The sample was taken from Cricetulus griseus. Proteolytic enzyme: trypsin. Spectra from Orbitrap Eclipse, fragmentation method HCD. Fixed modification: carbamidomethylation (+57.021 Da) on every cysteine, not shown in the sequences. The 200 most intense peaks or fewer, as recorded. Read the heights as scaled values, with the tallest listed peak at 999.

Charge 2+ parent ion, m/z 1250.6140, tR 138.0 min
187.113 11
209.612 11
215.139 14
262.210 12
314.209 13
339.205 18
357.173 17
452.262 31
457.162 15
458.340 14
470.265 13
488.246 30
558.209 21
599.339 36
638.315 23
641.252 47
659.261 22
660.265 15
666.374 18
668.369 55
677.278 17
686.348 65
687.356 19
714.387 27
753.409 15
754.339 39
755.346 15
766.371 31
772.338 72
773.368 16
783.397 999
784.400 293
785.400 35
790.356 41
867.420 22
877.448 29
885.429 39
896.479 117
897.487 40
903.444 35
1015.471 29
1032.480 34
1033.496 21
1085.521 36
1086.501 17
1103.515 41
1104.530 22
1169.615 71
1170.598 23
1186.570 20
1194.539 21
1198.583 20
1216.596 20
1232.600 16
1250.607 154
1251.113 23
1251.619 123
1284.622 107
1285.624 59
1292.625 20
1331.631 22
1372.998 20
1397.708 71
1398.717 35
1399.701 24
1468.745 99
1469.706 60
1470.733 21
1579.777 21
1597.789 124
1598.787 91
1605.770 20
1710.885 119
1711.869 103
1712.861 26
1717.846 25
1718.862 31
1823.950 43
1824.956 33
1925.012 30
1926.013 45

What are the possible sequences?
DGSASGTTLLEALDCILPPTRPTD
Estimated confidence: confident

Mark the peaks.
internal TL	215.139
internal PPTR	452.262
b6-H2O	457.162
y4	488.246
b7-H2O	558.209
b8-H2O	659.261
b8-H2O M+1	660.265
b8	677.278
y6	686.348
y6 M+1	687.356
y7-NH3	766.371
b9-H2O	772.338
y7	783.397
y7 M+1	784.400
y7 M+2	785.400
b9	790.356
b10-H2O	885.429
y8	896.479
y8 M+1	897.487
b10	903.444
b11	1032.480
b12-H2O	1085.521
b12	1103.515
y10	1169.615
b13-H2O	1198.583
b13	1216.596
precursor++	1250.607
precursor++ M+1	1251.113
y11	1284.622
y11 M+1	1285.624
b14	1331.631
y12	1397.708
y12 M+1	1398.717
y13	1468.745
y14-H2O	1579.777
y14	1597.789
y14 M+1	1598.787
y15	1710.885
b17	1717.846
b17 M+1	1718.862
y16	1823.950
y16 M+1	1824.956
y17	1925.012
y17 M+1	1926.013

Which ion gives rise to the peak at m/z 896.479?
m/z: 896.479 | Ion: y8 | Description: the last 8 residues (LPPTRPTD), charge 1+

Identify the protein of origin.
Elongation factor 1-alpha 1 (EEF1A1, P62629), residues 220 to 243; the same sequence is also encoded elsewhere (other genes: 4).

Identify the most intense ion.
That peak, m/z 783.397, is y7: the last 7 residues (PPTRPTD), charge 1+.

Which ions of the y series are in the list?
y4, y6, y7, y8, y10, y11, y12, y13, y14, y15, y16 and y17.